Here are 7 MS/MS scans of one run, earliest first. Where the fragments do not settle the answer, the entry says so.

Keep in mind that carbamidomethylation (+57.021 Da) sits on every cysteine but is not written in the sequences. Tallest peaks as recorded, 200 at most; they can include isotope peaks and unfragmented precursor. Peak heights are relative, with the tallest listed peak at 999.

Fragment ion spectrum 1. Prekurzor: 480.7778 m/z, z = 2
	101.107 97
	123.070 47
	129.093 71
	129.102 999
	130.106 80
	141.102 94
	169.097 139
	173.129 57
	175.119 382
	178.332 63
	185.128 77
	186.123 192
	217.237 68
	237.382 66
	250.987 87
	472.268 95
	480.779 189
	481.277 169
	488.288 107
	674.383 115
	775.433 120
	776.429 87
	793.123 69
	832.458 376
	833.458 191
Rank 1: not identified

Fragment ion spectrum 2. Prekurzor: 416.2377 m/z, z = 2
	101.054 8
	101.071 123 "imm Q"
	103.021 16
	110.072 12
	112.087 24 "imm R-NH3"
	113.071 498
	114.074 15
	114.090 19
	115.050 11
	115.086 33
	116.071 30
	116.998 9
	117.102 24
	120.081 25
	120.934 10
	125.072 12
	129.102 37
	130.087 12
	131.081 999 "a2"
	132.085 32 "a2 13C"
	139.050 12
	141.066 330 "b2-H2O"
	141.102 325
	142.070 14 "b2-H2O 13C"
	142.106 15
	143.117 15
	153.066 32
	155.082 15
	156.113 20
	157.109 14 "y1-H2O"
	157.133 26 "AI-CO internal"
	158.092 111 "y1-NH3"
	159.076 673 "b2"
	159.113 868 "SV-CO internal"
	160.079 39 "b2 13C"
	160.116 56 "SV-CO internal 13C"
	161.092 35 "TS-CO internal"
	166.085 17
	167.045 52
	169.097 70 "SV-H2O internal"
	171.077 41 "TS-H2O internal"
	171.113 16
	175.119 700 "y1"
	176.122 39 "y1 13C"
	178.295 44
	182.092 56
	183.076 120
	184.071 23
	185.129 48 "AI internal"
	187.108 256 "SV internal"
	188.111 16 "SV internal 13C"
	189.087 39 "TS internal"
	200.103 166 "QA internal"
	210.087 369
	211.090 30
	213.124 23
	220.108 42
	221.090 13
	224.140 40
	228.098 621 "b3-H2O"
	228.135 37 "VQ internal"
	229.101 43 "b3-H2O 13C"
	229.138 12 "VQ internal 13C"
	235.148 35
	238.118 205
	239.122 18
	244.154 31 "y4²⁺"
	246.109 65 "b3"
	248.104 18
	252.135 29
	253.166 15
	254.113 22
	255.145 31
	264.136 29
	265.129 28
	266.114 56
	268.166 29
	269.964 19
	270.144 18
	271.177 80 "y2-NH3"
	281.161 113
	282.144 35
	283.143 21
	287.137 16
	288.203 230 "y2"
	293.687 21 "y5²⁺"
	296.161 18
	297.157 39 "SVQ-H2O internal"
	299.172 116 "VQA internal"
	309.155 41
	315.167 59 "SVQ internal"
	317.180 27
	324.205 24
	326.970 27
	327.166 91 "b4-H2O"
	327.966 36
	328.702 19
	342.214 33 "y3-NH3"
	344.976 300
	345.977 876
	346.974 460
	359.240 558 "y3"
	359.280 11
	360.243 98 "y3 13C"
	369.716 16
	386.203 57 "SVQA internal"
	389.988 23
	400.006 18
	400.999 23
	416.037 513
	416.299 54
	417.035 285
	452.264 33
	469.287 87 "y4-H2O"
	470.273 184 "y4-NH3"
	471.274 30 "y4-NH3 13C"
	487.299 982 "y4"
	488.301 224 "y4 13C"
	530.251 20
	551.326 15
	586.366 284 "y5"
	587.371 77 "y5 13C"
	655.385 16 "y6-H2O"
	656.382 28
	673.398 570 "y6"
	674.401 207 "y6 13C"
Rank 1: GTSVQAIR - 95%
Monoisotopic mass: 830.4610 Da; Mass error: -0.2 ppm; Residues the ladder does not order: G1-T2

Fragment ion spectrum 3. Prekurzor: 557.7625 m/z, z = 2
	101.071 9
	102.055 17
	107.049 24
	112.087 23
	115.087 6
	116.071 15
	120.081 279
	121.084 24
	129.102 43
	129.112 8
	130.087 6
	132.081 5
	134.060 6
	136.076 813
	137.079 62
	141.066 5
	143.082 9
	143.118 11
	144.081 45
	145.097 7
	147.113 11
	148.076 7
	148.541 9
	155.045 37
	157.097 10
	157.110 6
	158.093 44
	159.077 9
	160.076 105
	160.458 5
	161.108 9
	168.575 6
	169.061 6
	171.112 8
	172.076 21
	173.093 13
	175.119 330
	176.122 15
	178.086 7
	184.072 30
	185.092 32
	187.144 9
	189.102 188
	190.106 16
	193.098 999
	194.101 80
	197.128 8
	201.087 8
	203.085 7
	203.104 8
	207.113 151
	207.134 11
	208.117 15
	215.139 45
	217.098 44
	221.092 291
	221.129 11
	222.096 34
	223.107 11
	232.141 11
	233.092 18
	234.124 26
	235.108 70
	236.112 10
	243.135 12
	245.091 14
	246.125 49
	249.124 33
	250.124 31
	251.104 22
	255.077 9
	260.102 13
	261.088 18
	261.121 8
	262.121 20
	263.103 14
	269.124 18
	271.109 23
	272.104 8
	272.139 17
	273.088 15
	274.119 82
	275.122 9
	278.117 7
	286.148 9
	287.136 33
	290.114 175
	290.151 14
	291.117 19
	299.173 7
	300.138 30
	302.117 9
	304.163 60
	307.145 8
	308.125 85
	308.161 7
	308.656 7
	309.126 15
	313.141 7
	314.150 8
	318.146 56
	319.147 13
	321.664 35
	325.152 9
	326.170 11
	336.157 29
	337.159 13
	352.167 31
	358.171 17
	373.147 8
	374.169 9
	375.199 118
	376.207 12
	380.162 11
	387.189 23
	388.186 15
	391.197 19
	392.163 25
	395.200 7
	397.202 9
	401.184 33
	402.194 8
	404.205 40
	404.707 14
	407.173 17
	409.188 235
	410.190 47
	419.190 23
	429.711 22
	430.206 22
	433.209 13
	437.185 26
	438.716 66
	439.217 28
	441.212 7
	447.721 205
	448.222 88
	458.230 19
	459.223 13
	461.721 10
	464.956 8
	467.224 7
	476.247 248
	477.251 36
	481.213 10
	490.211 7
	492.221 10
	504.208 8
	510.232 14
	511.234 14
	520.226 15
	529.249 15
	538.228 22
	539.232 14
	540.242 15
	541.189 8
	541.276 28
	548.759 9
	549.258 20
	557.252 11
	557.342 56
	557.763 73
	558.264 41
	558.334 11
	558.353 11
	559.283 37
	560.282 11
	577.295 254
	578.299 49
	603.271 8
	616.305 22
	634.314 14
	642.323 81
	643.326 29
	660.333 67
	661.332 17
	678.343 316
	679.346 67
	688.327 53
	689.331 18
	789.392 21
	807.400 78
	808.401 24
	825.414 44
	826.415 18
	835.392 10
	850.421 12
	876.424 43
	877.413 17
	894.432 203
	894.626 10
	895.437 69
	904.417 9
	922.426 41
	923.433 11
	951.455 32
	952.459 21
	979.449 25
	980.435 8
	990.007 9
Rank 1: unknown

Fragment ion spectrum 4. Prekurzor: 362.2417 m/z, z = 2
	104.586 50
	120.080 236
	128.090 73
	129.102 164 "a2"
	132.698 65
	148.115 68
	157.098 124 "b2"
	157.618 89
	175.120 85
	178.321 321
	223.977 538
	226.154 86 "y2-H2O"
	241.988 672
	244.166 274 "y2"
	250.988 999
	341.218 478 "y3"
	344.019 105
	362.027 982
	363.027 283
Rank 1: VGIIPPK - 40% or something unlisted - 60%

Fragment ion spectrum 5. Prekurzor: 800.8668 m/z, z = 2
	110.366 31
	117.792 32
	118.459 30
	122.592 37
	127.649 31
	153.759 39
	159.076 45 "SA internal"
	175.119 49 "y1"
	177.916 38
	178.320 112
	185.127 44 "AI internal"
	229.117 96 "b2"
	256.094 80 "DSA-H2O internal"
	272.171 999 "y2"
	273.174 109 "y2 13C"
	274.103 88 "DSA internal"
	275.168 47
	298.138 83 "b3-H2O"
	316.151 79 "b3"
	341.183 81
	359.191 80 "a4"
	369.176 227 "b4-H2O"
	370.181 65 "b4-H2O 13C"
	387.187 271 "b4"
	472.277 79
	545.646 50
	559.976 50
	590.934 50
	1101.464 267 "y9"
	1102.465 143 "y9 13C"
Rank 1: LDSAIPDQVCDDPR - 90%
Monoisotopic mass: 1599.7199 Da; Mass error: -0.5 ppm; Residues the ladder does not order: L1-D2, P6-D12

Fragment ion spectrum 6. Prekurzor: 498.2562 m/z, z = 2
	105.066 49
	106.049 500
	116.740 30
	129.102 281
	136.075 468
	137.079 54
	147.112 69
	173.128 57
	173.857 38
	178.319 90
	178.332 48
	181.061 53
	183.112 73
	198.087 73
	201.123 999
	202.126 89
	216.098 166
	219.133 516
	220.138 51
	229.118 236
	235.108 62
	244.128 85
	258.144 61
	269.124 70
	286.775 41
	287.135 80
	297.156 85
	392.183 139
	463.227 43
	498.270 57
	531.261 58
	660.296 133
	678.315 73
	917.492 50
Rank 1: no confident match

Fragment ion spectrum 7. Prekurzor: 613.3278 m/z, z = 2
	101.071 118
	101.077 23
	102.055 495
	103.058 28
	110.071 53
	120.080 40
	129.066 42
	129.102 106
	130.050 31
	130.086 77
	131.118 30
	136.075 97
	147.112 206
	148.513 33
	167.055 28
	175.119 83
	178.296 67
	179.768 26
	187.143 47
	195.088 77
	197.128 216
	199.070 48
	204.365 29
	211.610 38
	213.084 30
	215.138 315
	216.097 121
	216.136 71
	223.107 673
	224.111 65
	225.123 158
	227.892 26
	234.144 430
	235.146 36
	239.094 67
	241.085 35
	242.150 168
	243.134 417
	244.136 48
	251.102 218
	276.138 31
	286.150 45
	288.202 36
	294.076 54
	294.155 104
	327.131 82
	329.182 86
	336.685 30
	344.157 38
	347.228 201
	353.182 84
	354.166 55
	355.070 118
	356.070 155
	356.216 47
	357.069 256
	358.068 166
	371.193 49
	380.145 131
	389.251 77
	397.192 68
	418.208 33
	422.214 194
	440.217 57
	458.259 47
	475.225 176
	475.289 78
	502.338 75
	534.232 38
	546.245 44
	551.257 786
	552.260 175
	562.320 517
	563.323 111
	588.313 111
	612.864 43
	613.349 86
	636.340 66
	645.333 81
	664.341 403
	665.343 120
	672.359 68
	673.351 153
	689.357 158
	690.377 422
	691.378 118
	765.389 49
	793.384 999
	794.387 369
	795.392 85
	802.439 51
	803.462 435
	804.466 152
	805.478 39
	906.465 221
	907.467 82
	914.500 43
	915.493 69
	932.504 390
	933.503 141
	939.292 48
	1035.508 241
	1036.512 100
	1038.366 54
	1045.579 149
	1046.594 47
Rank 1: none found

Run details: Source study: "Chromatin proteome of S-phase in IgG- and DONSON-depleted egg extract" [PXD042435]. Taxon: Xenopus laevis. Sample conditions: material: egg extract replicating chromatin; fraction: band 09. Proteins were cut into peptides with trypsin. What were the spectra measured on? Orbitrap Fusion Lumos.